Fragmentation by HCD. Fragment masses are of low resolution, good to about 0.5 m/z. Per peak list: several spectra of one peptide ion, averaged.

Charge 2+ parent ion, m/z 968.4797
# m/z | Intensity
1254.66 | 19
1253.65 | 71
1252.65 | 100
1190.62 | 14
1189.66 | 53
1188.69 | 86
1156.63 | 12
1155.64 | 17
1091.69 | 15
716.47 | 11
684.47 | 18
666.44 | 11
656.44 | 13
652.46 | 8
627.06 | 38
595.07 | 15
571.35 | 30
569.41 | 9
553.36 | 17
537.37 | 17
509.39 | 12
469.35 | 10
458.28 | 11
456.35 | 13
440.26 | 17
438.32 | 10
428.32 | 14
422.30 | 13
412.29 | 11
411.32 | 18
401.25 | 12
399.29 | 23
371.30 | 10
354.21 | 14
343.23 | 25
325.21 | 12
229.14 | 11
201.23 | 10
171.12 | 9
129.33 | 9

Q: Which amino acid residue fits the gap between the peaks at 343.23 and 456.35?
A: Between the peaks lies a gap of 113.12, matching leucine or isoleucine (L/I), for which the residue mass is 113.08.

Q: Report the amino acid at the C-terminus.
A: K (lysine).

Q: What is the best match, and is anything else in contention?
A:
* GDLGIDLPPENVFM[+15.9949]FQK | 99%

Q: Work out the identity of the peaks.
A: 325.21 is b4-H2O, 343.23 is b4, 422.30 is y3, 428.32 is a5, 438.32 is b5-H2O, 456.35 is b5, 553.36 is b6-H2O, 569.41 is y4, 571.35 is b6, 627.06 is y10++, 656.44 is a7, 666.44 is b7-H2O, 684.47 is b7, 716.47 is y5, 1155.64 is y9, 1156.63 is y9 13C, 1252.65 is y10, 1253.65 is y10 13C